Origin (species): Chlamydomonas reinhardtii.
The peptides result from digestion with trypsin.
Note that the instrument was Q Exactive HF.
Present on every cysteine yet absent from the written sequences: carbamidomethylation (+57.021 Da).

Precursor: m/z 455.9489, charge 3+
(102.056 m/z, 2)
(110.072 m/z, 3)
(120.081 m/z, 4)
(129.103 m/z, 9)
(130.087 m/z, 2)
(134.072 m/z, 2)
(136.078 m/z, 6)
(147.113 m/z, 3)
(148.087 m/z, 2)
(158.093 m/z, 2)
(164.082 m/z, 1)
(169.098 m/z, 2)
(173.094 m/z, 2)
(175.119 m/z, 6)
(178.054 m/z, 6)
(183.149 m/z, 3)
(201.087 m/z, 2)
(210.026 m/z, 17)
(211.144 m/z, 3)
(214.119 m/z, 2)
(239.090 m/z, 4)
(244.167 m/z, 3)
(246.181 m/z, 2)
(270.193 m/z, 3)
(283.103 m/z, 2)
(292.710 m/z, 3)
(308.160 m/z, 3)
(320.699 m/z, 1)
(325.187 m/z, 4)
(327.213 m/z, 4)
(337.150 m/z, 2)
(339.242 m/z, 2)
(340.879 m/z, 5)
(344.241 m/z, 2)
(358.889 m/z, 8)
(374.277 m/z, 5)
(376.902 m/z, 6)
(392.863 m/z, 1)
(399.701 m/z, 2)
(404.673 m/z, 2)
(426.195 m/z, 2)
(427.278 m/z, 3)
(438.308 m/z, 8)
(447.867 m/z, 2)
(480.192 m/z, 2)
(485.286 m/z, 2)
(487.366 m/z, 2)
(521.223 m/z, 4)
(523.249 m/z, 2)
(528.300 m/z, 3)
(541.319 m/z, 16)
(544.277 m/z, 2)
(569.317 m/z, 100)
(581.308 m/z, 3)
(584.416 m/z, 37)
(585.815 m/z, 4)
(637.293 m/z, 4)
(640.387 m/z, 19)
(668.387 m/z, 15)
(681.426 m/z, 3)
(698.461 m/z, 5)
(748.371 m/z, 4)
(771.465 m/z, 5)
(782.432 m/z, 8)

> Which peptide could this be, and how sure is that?
RIGQNVNPIKVK
ID confidence: 0.99

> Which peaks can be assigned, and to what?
{"147.113": "y1", "246.181": "y2", "374.277": "y3", "487.366": "y4", "584.416": "y5", "292.710": "y5(2+)", "698.461": "y6", "270.193": "b2", "327.213": "b3", "569.317": "b5", "668.387": "b6", "782.432": "b7", "129.103": "y1-H2O", "130.087": "y1-NH3", "681.426": "y6-NH3", "541.319": "a5", "640.387": "a6", "183.149": "int PI-CO", "211.144": "int PI", "214.119": "int NV", "325.187": "int NPI", "339.242": "int PIK", "438.308": "int PIKV"}

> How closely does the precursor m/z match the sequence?
Calculation gives m/z 455.9490, hence an error of -0.3 ppm.